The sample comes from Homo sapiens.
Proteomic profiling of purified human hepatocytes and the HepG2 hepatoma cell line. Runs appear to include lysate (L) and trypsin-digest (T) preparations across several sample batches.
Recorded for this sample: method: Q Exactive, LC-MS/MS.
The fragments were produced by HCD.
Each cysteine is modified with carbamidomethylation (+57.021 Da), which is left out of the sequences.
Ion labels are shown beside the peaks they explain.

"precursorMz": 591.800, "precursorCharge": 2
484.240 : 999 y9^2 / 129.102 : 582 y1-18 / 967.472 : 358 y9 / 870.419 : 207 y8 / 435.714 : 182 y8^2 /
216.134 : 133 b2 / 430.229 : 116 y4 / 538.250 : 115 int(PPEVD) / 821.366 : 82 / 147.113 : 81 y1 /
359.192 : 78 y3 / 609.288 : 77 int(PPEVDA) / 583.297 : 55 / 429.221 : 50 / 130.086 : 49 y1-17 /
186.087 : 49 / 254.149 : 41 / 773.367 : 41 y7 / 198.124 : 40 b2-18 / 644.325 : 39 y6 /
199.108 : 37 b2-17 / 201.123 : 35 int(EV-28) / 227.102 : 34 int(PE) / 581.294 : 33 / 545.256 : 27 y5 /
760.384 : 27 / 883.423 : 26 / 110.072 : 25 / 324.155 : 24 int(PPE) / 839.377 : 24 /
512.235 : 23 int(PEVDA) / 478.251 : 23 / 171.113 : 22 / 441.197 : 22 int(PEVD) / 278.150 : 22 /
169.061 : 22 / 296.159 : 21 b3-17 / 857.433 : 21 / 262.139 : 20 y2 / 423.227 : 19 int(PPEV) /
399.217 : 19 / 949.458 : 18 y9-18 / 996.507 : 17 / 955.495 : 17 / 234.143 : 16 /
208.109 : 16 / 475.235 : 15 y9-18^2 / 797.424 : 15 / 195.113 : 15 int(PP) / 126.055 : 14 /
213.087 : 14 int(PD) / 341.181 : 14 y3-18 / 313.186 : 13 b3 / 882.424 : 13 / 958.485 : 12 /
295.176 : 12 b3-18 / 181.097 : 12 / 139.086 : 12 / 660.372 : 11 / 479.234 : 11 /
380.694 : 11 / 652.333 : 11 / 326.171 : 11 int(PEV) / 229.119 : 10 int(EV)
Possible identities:
1) SKPPEVDAPDK - 0.90
Modified residues: none; Intensity explained: 83%; Bonds covered: 9 of 10; Source protein: Soluble lamin-associated protein of 75 kDa (FAM169A, Q9Y6X4); Order taken from the database: S1-K2